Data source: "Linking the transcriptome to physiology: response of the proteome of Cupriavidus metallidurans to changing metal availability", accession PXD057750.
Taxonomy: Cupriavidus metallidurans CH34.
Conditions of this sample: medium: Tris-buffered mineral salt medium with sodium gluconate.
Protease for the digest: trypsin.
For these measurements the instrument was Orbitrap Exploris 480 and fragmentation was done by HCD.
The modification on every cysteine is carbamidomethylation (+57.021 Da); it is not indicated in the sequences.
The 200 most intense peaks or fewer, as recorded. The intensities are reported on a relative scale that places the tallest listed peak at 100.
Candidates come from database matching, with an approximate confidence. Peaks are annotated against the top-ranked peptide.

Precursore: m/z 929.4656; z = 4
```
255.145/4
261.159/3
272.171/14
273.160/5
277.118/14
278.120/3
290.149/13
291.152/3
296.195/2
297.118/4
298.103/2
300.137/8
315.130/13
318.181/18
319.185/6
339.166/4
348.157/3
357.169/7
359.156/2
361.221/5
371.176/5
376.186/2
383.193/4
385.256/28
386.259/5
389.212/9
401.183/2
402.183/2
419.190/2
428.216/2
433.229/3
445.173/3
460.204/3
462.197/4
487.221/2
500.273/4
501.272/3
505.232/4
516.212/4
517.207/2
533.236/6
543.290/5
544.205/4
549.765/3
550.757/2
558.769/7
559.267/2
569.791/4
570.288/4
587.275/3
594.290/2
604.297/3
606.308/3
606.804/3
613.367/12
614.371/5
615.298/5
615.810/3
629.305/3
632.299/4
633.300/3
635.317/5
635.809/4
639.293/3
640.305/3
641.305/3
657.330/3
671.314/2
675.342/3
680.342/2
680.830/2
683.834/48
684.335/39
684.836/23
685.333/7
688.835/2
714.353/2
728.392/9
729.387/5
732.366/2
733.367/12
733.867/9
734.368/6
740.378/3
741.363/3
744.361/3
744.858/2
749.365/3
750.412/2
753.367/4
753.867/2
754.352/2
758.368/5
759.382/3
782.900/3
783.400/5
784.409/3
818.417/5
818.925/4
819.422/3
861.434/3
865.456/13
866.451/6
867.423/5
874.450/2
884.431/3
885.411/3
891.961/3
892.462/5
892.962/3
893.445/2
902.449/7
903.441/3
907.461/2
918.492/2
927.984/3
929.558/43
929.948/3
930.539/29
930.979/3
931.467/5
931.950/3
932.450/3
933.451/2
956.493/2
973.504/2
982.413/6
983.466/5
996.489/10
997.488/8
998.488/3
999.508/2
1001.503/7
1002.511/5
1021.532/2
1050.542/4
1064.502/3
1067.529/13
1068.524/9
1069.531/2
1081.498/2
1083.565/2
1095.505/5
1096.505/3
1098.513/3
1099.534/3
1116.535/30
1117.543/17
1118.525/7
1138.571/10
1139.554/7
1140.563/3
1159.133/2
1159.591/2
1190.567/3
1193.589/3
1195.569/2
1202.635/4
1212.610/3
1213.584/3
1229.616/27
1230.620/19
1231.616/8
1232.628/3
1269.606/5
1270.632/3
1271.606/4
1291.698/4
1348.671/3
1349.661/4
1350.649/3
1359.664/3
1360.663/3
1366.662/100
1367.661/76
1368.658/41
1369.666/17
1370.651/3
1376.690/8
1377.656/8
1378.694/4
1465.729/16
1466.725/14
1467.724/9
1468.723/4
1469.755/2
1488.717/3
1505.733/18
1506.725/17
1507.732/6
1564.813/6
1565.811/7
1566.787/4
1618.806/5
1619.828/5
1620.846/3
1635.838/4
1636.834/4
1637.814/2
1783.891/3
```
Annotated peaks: 272.171: y(2) +PR | 385.256: y(3) +I | 500.273: y(4) +D | 613.367: y(5) +L | 728.392: y(6) +D | 865.456: y(7) +H | 433.229: y(7)^2 | 996.489: y(8) +M | 1067.529: y(9) +A | 1138.571: y(10) +A | 569.791: y(10)^2 | 1269.606: y(11) +M | 635.317: y(11)^2 | 1366.662: y(12) +P | 683.834: y(12)^2 | 1465.729: y(13) +V | 733.367: y(13)^2 | 1564.813: y(14) +V | 782.900: y(14)^2 | 1635.838: y(15) +A | 818.417: y(15)^2 | 891.961: y(16)^2 +F | 543.290: b(4) | 657.330: b(5) +N | 902.449: b(8) +TGS | 1001.503: b(9) +V | 1116.535: b(10) +D | 558.769: b(10)^2 | 1229.616: b(11) +L | 1376.690: b(12) +F | 688.835: b(12)^2 | 1505.733: b(13) +E | 753.367: b(13)^2 | 1618.806: b(14) +I | 931.467: b(16)^2 +NE | 255.145: y(2)-NH3 | 1348.671: y(12)-H2O | 983.466: y(18)-NH3^2 | 640.305: b(5)-NH3 | 740.378: b(6)-H2O | 741.363: b(6)-NH3 | 371.176: b(6)-NH3^2 | 884.431: b(8)-H2O | 885.411: b(8)-NH3 | 1098.513: b(10)-H2O | 549.765: b(10)-H2O^2 | 1212.610: b(11)-NH3 | 606.308: b(11)-H2O^2 | 1359.664: b(12)-NH3 | 680.342: b(12)-NH3^2 | 1488.717: b(13)-NH3 | 744.361: b(13)-H2O^2 | 973.504: a(9) | 261.159: LF internal | 277.118: FE internal | 290.149: AFA internal | 296.195: VVP internal | 297.118: NEA-H2O internal | 300.137: PMA internal | 315.130: NEA internal | 318.181: FAV internal | 348.157: EAF internal | 359.156: GSVD internal | 376.186: DLF internal | 419.190: EAFA internal | 428.216: INEA internal | 462.197: NEAF internal | 505.232: DLFE internal | 517.207: DWNT internal | 278.120: FE internal iso1 | 291.152: AFA internal iso1 | 319.185: FAV internal iso1 | 386.259: y(3) iso1 | 501.272: y(4) iso1 | 559.267: b(10)^2 iso1 | 570.288: y(10)^2 iso1 | 614.371: y(5) iso1 | 684.335: y(12)^2 iso1 | 684.836: y(12)^2 iso2 | 685.333: y(12)^2 iso3 | 733.867: y(13)^2 iso1 | 734.368: y(13)^2 iso2 | 744.858: b(13)-H2O^2 iso1 | 753.867: b(13)^2 iso1 | 783.400: y(14)^2 iso1 | 818.925: y(15)^2 iso1 | 819.422: y(15)^2 iso2 | 892.462: y(16)^2 iso1 | 892.962: y(16)^2 iso2 | 997.488: y(8) iso1 | 998.488: y(8) iso2 | 1002.511: b(9) iso1 | 1068.524: y(9) iso1 | 1069.531: y(9) iso2 | 1117.543: b(10) iso1 | 1230.620: b(11) iso1 | 1231.616: b(11) iso2 | 1232.628: b(11) iso3 | 1360.663: b(12)-NH3 iso1 | 1367.661: y(12) iso1 | 1368.658: y(12) iso2 | 1369.666: y(12) iso3 | 1466.725: y(13) iso1 | 1467.724: y(13) iso2 | 1468.723: y(13) iso3 | 1506.725: b(13) iso1 | 1507.732: b(13) iso2 | 1565.811: y(14) iso1 | 1636.834: y(15) iso1
Matches:
1. KLDWNTGSVDLFEINEAFAVVPMAAMHDLDIPR	secure
Error: +3.0 ppm | Matched intensity: 73% | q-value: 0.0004 | Source protein: Acetyl-CoA acetyltransferase (atoB, Q1LS84) | Taxon: Cupriavidus metallidurans | Precursor neutral mass: 3713.833 Da | Order not fixed by the main ion series: K1-W4, T6-S8, N15-E16, P32-R33